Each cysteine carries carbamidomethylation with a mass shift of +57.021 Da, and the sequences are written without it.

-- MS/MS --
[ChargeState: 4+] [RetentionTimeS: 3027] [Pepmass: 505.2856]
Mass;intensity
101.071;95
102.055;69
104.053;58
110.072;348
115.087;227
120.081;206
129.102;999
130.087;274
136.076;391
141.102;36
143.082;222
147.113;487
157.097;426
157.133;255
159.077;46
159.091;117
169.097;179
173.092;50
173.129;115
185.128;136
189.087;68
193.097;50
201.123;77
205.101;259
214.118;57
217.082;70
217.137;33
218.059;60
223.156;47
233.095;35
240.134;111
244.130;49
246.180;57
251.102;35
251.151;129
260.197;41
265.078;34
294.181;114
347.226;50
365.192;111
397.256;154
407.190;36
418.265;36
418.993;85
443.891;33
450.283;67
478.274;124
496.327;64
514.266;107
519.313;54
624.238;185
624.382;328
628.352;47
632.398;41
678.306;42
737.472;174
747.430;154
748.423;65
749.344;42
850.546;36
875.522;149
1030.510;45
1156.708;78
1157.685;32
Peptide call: IAAAEKDYPALKDLTATVK [99%]
Mods: none | Formula: C91H152N22O29 | Monoisotopic mass: 2017.1096 Da | Matched intensity: 43% | Bond coverage: 11 of 18 | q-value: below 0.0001
Annotation:
mz,ion
102.055,imm. E
129.102,y1-H2O
130.087,y1-NH3
136.076,imm. Y
147.113,y1
157.133,a2
185.128,b2
201.123,y4-NH3++
214.118,int AAA
246.180,y2
251.151,y5-H2O++
347.226,y3
407.190,int KDY
418.265,y4
519.313,y5
632.398,y6
747.430,y7
875.522,y8
1030.510,b10
1156.708,y11
Likely also present: TMSEGCLLGAVHLK (3+, m/z 505.93): b2 233.095, y2 260.197, y3 397.256, y4 496.327, y6 624.382, y8 850.546

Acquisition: The sample: material: cell pellet. Proteins were subjected to digestion with trypsin. The spectra were recorded on Q Exactive.